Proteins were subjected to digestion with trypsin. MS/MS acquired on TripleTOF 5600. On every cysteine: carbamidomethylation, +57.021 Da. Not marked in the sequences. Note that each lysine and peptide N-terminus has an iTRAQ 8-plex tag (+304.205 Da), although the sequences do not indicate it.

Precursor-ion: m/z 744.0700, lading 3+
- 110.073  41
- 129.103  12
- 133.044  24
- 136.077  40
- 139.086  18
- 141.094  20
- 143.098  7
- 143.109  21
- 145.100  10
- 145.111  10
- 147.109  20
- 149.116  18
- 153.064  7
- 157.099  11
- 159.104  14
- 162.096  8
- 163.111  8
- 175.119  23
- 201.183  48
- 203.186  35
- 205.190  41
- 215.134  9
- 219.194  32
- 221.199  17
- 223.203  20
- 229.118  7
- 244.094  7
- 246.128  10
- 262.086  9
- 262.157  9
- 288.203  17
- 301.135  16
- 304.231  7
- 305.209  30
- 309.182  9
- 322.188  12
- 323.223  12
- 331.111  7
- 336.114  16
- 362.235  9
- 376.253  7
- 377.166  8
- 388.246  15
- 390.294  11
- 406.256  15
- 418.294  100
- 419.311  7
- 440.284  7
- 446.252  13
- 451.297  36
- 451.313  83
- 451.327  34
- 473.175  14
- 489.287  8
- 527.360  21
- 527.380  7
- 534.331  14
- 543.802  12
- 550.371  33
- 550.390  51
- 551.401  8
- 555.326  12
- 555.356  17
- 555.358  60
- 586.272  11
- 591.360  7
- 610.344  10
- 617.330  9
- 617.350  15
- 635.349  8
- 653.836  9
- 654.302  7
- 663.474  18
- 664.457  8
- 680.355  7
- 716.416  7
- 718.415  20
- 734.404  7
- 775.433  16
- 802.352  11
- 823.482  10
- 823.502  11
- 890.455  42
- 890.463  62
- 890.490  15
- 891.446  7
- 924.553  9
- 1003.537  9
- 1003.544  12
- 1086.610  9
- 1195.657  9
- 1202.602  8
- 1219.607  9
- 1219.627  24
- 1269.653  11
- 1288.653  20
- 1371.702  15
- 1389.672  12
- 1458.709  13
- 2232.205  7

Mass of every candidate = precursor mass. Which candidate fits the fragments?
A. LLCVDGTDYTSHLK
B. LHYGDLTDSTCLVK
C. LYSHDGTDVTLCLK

The peptide is LHYGDLTDSTCLVK (B).

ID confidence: firm, 99%
Annotation: b1 418.294 | y1 451.313 | b5 890.463 | y2 550.390 | b13^2+ 890.455 | Imm-H 110.073 | Imm-Y 136.077 | Imm-C(cam) 133.044 | b8 1219.627 | a2 527.360 | b3 718.415 | b9-H2O 1288.653 | y3 663.474 | b2 555.356 | b4 775.433 | internal HYGD 473.175 | b10-H2O 1389.672 | b7-H2O^2+ 543.802 | b6 1003.544 | y4 823.502 | y5 924.553 | b9^2+ 653.836